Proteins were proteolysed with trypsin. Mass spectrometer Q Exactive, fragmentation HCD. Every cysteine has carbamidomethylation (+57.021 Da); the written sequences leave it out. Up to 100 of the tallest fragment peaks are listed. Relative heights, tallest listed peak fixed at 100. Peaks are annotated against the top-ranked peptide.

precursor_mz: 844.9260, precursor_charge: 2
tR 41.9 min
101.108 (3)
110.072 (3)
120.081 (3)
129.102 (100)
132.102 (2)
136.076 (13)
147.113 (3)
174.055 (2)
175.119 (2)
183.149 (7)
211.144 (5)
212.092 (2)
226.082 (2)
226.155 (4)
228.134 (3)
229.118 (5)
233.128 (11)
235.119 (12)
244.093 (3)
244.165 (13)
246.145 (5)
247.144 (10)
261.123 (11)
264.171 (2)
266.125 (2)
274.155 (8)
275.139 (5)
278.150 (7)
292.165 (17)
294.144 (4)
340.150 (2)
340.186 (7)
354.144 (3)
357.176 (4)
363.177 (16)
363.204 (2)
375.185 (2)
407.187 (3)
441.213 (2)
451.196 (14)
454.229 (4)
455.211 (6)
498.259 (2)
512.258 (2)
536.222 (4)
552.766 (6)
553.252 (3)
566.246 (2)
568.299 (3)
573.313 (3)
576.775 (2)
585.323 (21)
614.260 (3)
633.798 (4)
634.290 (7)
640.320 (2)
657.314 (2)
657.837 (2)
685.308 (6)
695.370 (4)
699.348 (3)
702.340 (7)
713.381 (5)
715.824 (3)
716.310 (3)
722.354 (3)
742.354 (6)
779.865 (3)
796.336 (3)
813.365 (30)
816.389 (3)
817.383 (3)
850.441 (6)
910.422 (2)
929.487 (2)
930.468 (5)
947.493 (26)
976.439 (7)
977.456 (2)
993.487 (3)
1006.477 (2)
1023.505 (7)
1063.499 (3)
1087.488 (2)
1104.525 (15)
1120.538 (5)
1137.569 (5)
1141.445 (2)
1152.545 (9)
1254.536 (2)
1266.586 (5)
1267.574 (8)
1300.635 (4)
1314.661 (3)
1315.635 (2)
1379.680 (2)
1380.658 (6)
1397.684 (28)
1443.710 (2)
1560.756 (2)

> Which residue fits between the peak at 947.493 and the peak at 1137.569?
The difference is 190.076, which corresponds to tryptophan (W) with oxidation to kynurenine, residue mass 190.074.

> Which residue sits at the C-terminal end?
L/I, that is, leucine or isoleucine.

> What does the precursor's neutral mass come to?
Take the m/z, subtract 1.00728, multiply what remains by 2, and you get 1687.837 Da.

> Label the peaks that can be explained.
101.108 a1+ | 110.072 H immonium | 132.102 y1+ | 136.076 Y immonium | 228.134 y2-H2O+ | 229.118 y2-NH3+ | 246.145 y2+ | 264.171 a2+ | 274.155 b2-H2O+ | 275.139 b2-NH3+ | 292.165 b2+ | 340.186 internal PIE | 357.176 y3-H2O+ | 363.177 internal PHQ | 375.185 y3+ | 451.196 internal PYW(kyn) | 454.229 internal PIEN | 552.766 b8++ | 553.252 internal W(kyn)PHQ | 568.299 y5-NH3+ | 573.313 internal PHQPI | 585.323 y5+ | 614.260 internal YPYW(kyn) | 657.837 b10++ | 685.308 internal PYW(kyn)PH | 695.370 y6-H2O+ | 699.348 y11++ | 713.381 y6+ | 722.354 b11++ | 742.354 b5+ | 813.365 internal PYW(kyn)PHQ | 850.441 y7+ | 929.487 y8-H2O+ | 930.468 y8-NH3+ | 947.493 y8+ | 1104.525 b8+ | 1120.538 y9-NH3+ | 1137.569 y9+ | 1300.635 y10+ | 1314.661 b10+ | 1379.680 y11-H2O+ | 1380.658 y11-NH3+ | 1397.684 y11+ | 1443.710 b11+ | 1560.756 y12+

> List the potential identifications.
KYPYW(kyn)PHQPIENL
Match confidence: high, 90%